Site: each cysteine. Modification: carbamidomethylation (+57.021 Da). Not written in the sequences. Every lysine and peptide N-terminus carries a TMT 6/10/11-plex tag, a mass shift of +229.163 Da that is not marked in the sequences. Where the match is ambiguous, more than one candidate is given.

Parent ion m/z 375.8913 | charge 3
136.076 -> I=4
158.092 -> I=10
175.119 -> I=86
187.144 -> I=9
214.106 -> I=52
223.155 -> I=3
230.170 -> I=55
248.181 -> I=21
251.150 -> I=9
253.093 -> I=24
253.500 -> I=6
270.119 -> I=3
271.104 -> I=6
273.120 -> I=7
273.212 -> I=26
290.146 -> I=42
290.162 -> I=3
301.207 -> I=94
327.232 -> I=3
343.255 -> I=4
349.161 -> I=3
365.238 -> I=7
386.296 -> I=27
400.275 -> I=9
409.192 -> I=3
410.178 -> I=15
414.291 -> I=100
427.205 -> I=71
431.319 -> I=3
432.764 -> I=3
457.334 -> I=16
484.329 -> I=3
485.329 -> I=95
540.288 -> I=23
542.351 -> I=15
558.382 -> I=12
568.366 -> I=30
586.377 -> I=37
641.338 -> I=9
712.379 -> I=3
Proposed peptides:
  ALATLHDR, probability 99%
PTMs: only the fixed ones | Share of listed intensity explained: 89% | Neutral mass: 1124.652 Da | Peptide ends: one end was not made by the enzyme | Stretches of unproven order: none
Peaks accounted for: y1-NH3 (158.092); y1 (175.119); y3(2+) (214.106); internal LH-CO (223.155); whole tag (230.170); internal LH (251.150); internal HD (253.093); y2-NH3 (273.120); a1 (273.212); y2 (290.146); b1 (301.207); a2 (386.296); y3-H2O (409.192); y3-NH3 (410.178); b2 (414.291); y3 (427.205); a3 (457.334); b3 (485.329); y4 (540.288); a4 (558.382); b4-H2O (568.366); b4 (586.377); y5 (641.338); y6 (712.379)

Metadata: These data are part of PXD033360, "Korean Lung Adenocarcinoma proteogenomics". The sample derives from Homo sapiens. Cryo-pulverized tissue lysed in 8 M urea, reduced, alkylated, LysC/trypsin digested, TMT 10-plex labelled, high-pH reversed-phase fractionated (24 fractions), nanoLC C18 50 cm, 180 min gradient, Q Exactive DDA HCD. Conditions of this sample: material: lung tissue; clinical group: never-smoker lung adenocarcinoma without EGFR or ALK alteration; extract: tryptic peptides, high-pH reversed-phase fraction, global proteome; fraction: 21. Protease for the digest: trypsin. Fragmentation was carried out by HCD, with Q Exactive as the instrument.